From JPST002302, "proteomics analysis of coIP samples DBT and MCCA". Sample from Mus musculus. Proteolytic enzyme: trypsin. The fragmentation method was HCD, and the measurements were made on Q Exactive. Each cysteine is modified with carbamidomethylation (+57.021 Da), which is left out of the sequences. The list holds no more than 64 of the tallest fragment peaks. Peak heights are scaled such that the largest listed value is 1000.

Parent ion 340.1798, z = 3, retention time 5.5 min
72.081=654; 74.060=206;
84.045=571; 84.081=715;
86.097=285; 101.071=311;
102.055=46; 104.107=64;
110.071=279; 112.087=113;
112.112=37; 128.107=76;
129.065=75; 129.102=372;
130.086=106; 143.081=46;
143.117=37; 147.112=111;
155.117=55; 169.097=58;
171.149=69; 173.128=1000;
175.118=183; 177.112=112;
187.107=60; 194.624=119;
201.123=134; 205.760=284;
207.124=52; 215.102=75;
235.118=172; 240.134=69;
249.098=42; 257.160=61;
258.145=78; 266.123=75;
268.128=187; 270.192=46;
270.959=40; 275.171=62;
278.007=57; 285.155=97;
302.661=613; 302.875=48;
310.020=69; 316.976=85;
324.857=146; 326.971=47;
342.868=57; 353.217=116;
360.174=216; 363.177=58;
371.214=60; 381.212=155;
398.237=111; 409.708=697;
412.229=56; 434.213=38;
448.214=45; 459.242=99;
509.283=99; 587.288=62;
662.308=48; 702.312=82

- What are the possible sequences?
  1. TVVDSEGRR | very strong, 99%

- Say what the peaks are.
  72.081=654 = Imm-V; 74.060=206 = a(1);
84.045=571 = Imm-E-18; 84.081=715 = n/a;
86.097=285 = n/a; 101.071=311 = n/a;
102.055=46 = Imm-E; 104.107=64 = n/a;
110.071=279 = n/a; 112.087=113 = Imm-R-17;
112.112=37 = n/a; 128.107=76 = n/a;
129.065=75 = n/a; 129.102=372 = n/a;
130.086=106 = n/a; 143.081=46 = n/a;
143.117=37 = n/a; 147.112=111 = n/a;
155.117=55 = n/a; 169.097=58 = n/a;
171.149=69 = n/a; 173.128=1000 = a(2);
175.118=183 = y(1); 177.112=112 = n/a;
187.107=60 = internal VD-28; 194.624=119 = y(3)(2+);
201.123=134 = b(2); 205.760=284 = n/a;
207.124=52 = n/a; 215.102=75 = internal VD;
235.118=172 = n/a; 240.134=69 = n/a;
249.098=42 = n/a; 257.160=61 = n/a;
258.145=78 = n/a; 266.123=75 = n/a;
268.128=187 = n/a; 270.192=46 = n/a;
270.959=40 = n/a; 275.171=62 = n/a;
278.007=57 = n/a; 285.155=97 = n/a;
302.661=613 = y(5)(2+); 302.875=48 = n/a;
310.020=69 = n/a; 316.976=85 = n/a;
324.857=146 = n/a; 326.971=47 = n/a;
342.868=57 = n/a; 353.217=116 = n/a;
360.174=216 = y(6)(2+); 363.177=58 = n/a;
371.214=60 = y(3)-17; 381.212=155 = n/a;
398.237=111 = n/a; 409.708=697 = y(7)(2+);
412.229=56 = n/a; 434.213=38 = n/a;
448.214=45 = n/a; 459.242=99 = y(8)(2+);
509.283=99 = n/a; 587.288=62 = y(5)-17;
662.308=48 = n/a; 702.312=82 = y(6)-17

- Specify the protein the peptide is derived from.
  HCLS1-associated protein X-1 (Hax1, O35387), residues 229 to 237.

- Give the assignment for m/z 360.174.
  m/z 360.174 is labelled y(6)(2+), which refers to the last 6 residues (DSEGRR), charge 2+.

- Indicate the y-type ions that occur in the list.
  y1, y3, y5, y6, y7 and y8.